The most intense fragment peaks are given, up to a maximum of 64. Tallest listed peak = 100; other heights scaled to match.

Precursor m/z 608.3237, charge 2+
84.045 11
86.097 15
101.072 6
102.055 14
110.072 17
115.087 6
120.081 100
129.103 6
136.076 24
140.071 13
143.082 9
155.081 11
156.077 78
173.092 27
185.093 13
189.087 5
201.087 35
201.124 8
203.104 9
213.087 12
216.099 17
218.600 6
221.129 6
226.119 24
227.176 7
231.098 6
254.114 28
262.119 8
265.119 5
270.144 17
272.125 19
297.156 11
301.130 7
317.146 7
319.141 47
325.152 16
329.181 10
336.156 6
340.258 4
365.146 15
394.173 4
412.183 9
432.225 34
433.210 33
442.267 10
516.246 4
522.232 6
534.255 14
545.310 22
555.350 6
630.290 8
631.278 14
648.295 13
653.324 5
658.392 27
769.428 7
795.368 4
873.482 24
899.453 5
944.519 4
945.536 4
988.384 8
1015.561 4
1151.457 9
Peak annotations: 84.045: immonium E-H2O, 86.097: immonium L/I, 101.072: immonium Q, 102.055: a1, 110.072: immonium H, 115.087: int. AA-CO, 136.076: immonium Y, 143.082: int. AA, 156.077: y1, 173.092: a2, 201.087: b2, 216.099: int. SQ, 227.176: int. LI, 254.114: b3-H2O, 272.125: b3, 301.130: y2-H2O, 319.141: y2, 325.152: b4-H2O, 329.181: int. SQL, 340.258: int. LIL, 412.183: b5-H2O, 432.225: y3, 442.267: int. SQLI, 545.310: y4, 653.324: b7-H2O, 658.392: y5, 769.428: y6-NH3, 873.482: y7, 944.519: y8, 1015.561: y9
Potential peptides: {"EAAASQLILYH": "firm, 99%"}
Formula: C55H86N14O17
Calculated mass: 1214.6295 Da
Intensity explained: 56%
Backbone bonds with an ion: 8 of 10
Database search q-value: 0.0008
Order not fixed by the main ion series: E1-A2, S5-Q6

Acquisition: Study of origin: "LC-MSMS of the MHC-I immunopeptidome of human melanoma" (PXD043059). organism=Homo sapiens. The experiment did not involve protease digestion of the sample. Acquired on orbitrap.